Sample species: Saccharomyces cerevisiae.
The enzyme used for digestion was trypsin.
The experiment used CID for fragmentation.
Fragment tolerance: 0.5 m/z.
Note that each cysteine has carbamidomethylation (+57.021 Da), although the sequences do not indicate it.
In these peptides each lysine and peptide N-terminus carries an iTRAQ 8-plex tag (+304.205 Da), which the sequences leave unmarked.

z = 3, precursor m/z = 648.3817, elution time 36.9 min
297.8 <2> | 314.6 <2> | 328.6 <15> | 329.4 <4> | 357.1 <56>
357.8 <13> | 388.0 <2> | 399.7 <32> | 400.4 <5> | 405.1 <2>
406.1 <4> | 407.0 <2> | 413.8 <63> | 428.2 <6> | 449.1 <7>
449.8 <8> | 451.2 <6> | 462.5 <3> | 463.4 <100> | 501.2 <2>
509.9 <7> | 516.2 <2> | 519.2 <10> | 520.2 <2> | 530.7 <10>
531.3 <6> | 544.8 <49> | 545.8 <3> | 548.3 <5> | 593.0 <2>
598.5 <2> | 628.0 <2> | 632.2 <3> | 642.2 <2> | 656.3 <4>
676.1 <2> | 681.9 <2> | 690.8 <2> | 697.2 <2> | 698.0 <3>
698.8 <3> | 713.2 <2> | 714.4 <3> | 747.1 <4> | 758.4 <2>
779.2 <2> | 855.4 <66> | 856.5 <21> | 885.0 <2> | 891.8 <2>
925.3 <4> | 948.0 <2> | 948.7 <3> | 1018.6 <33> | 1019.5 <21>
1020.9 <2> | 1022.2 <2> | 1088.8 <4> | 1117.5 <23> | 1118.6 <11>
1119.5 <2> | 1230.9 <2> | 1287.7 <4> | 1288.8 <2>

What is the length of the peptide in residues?
Its length is 14 residues.

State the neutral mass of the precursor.
The expression (m/z − 1.00728) × 3 evaluates to 1942.123 Da.

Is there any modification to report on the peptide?
No, none to report.

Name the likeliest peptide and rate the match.
1. TLHGIVYPLEELVR | 0.99

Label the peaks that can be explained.
m/z 328.6: b(3)++
m/z 357.1: b(4)++
m/z 406.1: b(1)+
m/z 413.8: b(5)++
m/z 428.2: y(7)++
m/z 463.4: b(6)++
m/z 509.9: y(8)++
m/z 516.2: y(4)+
m/z 519.2: b(2)+
m/z 520.2: b(2)+ isotope
m/z 544.8: b(7)++
m/z 656.3: b(3)+
m/z 714.4: b(10)++
m/z 758.4: y(6)+
m/z 855.4: y(7)+
m/z 856.5: y(7)+ isotope
m/z 925.3: b(6)+
m/z 1018.6: y(8)+
m/z 1019.5: y(8)+ isotope
m/z 1117.5: y(9)+
m/z 1118.6: y(9)+ isotope
m/z 1287.7: y(11)+
m/z 1288.8: y(11)+ isotope